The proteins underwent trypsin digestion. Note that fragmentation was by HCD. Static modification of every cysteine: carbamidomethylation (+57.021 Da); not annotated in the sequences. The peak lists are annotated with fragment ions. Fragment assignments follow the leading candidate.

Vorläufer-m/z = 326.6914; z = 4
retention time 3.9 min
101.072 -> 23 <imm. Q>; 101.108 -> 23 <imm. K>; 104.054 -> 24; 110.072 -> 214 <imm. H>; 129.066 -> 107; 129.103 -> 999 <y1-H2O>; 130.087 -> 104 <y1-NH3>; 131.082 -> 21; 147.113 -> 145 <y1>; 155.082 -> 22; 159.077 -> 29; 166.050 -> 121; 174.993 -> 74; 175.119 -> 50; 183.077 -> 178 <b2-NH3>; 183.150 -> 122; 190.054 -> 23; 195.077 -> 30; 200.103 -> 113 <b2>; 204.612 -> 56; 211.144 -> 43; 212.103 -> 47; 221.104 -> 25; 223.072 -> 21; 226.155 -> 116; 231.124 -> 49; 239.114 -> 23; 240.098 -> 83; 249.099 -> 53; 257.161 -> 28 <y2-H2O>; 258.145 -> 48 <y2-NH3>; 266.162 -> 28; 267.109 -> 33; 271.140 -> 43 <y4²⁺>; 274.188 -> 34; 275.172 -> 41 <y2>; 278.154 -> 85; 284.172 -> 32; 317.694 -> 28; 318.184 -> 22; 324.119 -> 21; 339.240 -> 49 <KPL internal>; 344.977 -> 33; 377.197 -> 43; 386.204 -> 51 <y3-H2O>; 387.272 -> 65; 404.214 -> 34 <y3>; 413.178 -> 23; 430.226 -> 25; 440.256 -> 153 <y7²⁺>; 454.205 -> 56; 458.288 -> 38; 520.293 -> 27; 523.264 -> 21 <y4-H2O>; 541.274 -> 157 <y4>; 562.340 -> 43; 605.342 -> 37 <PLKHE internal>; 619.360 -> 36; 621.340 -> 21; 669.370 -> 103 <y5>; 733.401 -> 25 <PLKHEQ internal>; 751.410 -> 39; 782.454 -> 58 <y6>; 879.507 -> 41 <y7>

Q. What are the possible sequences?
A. AQPKPLKHEQK 90%

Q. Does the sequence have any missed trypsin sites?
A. 1, on the C-terminal side of K7.

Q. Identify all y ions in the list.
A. y1, y2, y3, y4, y5, y6 and y7.

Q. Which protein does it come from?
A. FMR1-interacting protein NUFIP2 (NUFIP2, Q7Z417), residues 68 to 78.